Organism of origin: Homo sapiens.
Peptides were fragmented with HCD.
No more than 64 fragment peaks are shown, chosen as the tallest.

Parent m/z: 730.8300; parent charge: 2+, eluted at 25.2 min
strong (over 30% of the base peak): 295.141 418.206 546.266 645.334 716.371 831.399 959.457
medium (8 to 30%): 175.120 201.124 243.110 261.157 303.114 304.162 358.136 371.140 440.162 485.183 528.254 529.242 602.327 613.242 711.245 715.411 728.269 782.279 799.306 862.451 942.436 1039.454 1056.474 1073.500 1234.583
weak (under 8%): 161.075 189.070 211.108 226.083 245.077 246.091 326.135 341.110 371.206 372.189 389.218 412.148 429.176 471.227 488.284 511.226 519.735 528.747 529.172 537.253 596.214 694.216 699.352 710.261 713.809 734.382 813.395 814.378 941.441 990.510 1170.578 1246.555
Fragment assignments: 175.120 y1 +R, 304.162 y2 +E, 418.206 y3 +N, 546.266 y4 +Q, 645.334 y5 +V, 716.371 y6 +A, 831.399 y7 +D, 959.457 y8 +Q, 1073.500 y9 +N, 537.253 y9^2, 528.254 y4-H2O, 529.242 y4-NH3, 813.395 y7-H2O, 814.378 y7-NH3, 941.441 y8-H2O, 942.436 y8-NH3, 471.227 y8-H2O^2, 1056.474 y9-NH3, 371.140 b4-NH3, 485.183 b5-NH3, 613.242 b6-NH3, 728.269 b7-NH3, 799.306 b8-NH3, 161.075 int. GM-CO, 189.070 int. GM, 243.110 int. NQ, 246.091 int. MN, 303.114 int. GMN, 358.136 int. NQD, 429.176 int. NQDA
Best hit: QAGMNQDAVQNER
Chance of being right: 0.99
Close rivals: none in contention
Precursor error: -1.3 ppm
Intensity explained: 70%
Cleavages seen: 9 of 12
From protein: Photoreceptor-specific nuclear receptor (NR2E3, Q9Y5X4)
Precursor neutral mass: 1459.645 Da
Stretches of unproven order: Q1-M4